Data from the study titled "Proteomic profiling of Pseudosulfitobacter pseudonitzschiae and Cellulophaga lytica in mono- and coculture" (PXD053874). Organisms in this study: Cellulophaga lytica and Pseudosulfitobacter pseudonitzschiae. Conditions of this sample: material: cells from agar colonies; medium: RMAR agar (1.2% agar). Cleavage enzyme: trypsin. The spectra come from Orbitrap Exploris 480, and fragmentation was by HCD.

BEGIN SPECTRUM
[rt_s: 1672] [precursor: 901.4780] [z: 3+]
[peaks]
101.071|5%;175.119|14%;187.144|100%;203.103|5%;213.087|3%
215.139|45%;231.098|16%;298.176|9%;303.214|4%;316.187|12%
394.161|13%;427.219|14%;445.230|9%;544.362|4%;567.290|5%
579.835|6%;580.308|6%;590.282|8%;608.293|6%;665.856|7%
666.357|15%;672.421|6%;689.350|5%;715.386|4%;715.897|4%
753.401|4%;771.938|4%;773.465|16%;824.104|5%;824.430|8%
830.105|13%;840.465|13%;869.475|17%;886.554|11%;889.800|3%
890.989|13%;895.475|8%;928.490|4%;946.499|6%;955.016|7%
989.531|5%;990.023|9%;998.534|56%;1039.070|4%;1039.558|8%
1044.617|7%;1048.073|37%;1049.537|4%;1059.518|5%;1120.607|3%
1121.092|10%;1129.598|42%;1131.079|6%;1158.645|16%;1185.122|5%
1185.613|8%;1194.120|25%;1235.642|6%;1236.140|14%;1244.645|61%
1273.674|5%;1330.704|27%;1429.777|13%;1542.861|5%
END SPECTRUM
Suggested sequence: TLTEYVSQTHLVGDNGTLTQQIKR - very strong
Mass error: +3.2 ppm
Bond coverage: 19 of 23
Organism: Cellulophaga lytica
Residues whose order the peaks leave open: T1-L2, G13-D14, G16-T17, Q21-I22
Peak identities: 101.071 [immonium Q], 175.119 [y1], 187.144 [a2], 203.103 [internal-TE-CO], 213.087 [internal-TE-H2O], 215.139 [b2], 231.098 [internal-TE], 298.176 [b3-H2O], 303.214 [y2], 316.187 [b3], 394.161 [internal-TEY], 427.219 [b4-H2O], 445.230 [b4], 544.362 [y4], 579.835 [y10++], 590.282 [b5-H2O], 608.293 [b5], 665.856 [y12++], 672.421 [y5], 689.350 [b6-H2O], 715.386 [y13++], 771.938 [y14++], 773.465 [y6], 840.465 [y15++], 886.554 [y7], 890.989 [y16++], 895.475 [parent-H2O+++], 946.499 [y17-NH3++], 955.016 [y17++], 989.531 [y18-H2O++], 990.023 [y18-NH3++], 998.534 [y18++], 1039.070 [y19-H2O++], 1039.558 [y19-NH3++], 1044.617 [y9], 1048.073 [y19++], 1121.092 [y20-NH3++], 1129.598 [y20++], 1185.122 [y21-H2O++], 1185.613 [y21-NH3++], 1194.120 [y21++], 1235.642 [y22-H2O++], 1236.140 [y22-NH3++], 1244.645 [y22++], 1330.704 [y12], 1429.777 [y13], 1542.861 [y14]